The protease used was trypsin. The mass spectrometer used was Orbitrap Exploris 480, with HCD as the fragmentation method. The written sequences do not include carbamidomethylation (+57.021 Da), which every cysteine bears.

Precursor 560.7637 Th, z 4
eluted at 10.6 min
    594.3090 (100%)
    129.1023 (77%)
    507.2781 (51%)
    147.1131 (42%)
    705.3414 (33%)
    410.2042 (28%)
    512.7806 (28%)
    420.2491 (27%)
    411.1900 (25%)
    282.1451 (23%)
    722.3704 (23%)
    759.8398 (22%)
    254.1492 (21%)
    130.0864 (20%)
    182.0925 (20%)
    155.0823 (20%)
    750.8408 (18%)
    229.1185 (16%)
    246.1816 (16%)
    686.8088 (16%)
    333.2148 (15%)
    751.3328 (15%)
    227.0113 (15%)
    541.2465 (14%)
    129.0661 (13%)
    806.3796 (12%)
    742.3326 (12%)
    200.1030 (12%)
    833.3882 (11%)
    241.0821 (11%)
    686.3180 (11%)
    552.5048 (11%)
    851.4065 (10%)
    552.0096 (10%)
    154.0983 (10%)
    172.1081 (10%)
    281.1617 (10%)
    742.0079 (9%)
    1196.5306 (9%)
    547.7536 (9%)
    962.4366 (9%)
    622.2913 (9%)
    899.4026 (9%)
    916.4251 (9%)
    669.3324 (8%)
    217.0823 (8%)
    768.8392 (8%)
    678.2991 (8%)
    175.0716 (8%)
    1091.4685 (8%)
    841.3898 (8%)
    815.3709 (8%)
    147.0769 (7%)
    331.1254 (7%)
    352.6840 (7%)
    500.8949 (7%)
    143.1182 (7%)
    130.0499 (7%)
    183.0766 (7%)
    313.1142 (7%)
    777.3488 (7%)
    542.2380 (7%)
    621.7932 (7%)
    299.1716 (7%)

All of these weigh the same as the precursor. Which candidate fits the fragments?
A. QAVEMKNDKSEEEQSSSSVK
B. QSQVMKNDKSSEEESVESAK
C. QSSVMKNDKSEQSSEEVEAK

Option: A; peptide: QAVEMKNDKSEEEQSSSSVK.

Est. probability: 99%
Ions assigned: 129.1023 is y1-H2O | 130.0864 is y1-NH3 | 147.0769 is int SS-CO | 147.1131 is y1 | 172.1081 is a2 | 175.0716 is int SS | 182.0925 is b2-H2O | 183.0766 is b2-NH3 | 200.1030 is b2 | 217.0823 is int SE | 229.1185 is int VE | 246.1816 is y2 | 281.1617 is b3-H2O | 282.1451 is b3-NH3 | 299.1716 is b3 | 333.2148 is y3 | 352.6840 is y7-H2O 2+ | 410.2042 is b4-H2O | 411.1900 is b4-NH3 | 420.2491 is y4 | 507.2781 is y5 | 541.2465 is b5-H2O | 594.3090 is y6 | 621.7932 is b11-H2O 2+ | 622.2913 is b11-NH3 2+ | 669.3324 is b6-H2O | 686.3180 is b12-H2O 2+ | 686.8088 is b12-NH3 2+ | 705.3414 is y7-NH3 | 722.3704 is y7 | 750.8408 is b13-H2O 2+ | 751.3328 is b13-NH3 2+ | 759.8398 is b13 2+ | 768.8392 is y14-NH3 2+ | 777.3488 is y14 2+ | 841.3898 is y15 2+ | 851.4065 is y8 | 899.4026 is b8-NH3 | 916.4251 is b8 | 962.4366 is y9-H2O | 1196.5306 is y11